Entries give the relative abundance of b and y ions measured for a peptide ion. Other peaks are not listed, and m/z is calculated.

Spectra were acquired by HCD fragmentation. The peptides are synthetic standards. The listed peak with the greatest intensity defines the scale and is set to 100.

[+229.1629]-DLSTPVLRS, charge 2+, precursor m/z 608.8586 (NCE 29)
106.0499 1 y1
262.1510 5 y2
345.1971 51 b1
375.2350 4 y3
458.2812 16 b2
545.3132 15 b3
556.3373 100 b8^2
571.3562 18 y5
646.3609 48 b4
672.4039 8 y6
759.4359 14 y7
842.4821 32 b6
872.5200 26 y8
955.5662 8 b7

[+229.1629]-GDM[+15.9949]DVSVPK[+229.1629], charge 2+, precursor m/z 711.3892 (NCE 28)
287.1917 4 b1
376.2757 8 y1
402.2186 25 b2
473.3285 100 y2
549.2540 1 b3
572.3969 8 y3
659.4290 11 y4
664.2809 10 b4
758.4974 13 y5
763.3494 3 b5
850.3814 8 b6
873.5243 4 y6
949.4498 8 b7
1020.5597 2 y7

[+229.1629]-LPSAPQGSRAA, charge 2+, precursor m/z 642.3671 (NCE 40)
161.0921 2 y2
317.1932 2 y3
343.2543 76 b1
343.6826 1 y7^2
404.2252 2 y4
440.3070 1 b2
461.2467 4 y5
471.2436 3 y10^2
527.3391 6 b3
562.3247 9 b9^2
598.3762 23 b4
686.3580 16 y7
757.3951 4 y8
823.4875 4 b6
844.4272 7 y9
880.5090 1 b7
941.4799 100 y10

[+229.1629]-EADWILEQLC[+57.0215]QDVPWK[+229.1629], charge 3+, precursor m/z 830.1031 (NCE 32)
330.2076 14 y3^2
376.2757 22 y1
545.2769 7 b3
562.3550 9 y2
659.4078 100 y3
731.3562 17 b4
758.4763 9 y4
844.4402 36 b5
873.5032 7 y5
957.5243 25 b6
1001.5618 4 y6
1086.5669 19 b7
1161.5924 10 y7
1214.6255 18 b8
1274.6765 2 y8
1327.7096 12 b9
1487.7402 2 b10

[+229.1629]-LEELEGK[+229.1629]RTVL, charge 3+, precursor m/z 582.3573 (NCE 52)
132.1019 9 y1
231.1703 30 y2
343.2543 78 b1
451.8029 5 y6^2
472.2969 98 b2
488.3191 7 y4
516.3242 6 y7^2
601.3395 100 b3
629.3764 5 b7^2
701.9088 2 y10^2
714.4235 19 b4
843.4661 11 b5
900.4876 7 b6
902.5984 3 y6
1031.6411 2 y7